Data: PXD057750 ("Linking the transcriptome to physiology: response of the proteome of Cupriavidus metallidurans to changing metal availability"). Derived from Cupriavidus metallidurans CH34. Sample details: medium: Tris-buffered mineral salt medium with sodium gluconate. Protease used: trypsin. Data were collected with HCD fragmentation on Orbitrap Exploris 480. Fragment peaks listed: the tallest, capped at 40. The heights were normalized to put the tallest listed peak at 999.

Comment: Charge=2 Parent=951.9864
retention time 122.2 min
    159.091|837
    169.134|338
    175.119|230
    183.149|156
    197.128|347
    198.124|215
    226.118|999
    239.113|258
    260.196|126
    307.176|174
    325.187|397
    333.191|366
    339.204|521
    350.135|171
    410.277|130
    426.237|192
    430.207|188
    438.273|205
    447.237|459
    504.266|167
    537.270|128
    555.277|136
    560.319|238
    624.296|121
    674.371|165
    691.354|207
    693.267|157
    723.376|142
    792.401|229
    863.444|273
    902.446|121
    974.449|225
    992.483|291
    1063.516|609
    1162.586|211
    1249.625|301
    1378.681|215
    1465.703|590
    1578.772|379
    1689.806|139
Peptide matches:
#1 VPQLSESVAEATMLNWK	99%
Formula: C84H135N21O27S
Calculated monoisotopic mass: 1901.9557 Da
Cleavages seen: 15 of 16
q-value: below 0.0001
Neutral mass: 1901.958 Da
Residues whose order the peaks leave open: W16-K17
Peak labels: 226.118 (int PQ) | 159.091 (immonium W) | 1063.516 (y9+) | 1465.703 (y13+) | 339.204 (int PQL) | 447.237 (y3+) | 325.187 (b3+) | 1578.772 (y14+) | 333.191 (y2+) | 197.128 (b2+) | 169.134 (a2+) | 1249.625 (y11+) | 992.483 (y8+) | 863.444 (y7+) | 560.319 (y4+) | 792.401 (y6+) | 1378.681 (y12+) | 198.124 (int PQ-CO) | 1162.586 (y10+) | 691.354 (y5+) | 438.273 (b4+) | 426.237 (int PQLS) | 430.207 (y3-NH3+) | 307.176 (b3-H2O+) | 723.376 (b7-H2O+) | 1689.806 (y15-NH3+) | 555.277 (int PQLSE) | 410.277 (a4+) | 902.446 (y16++)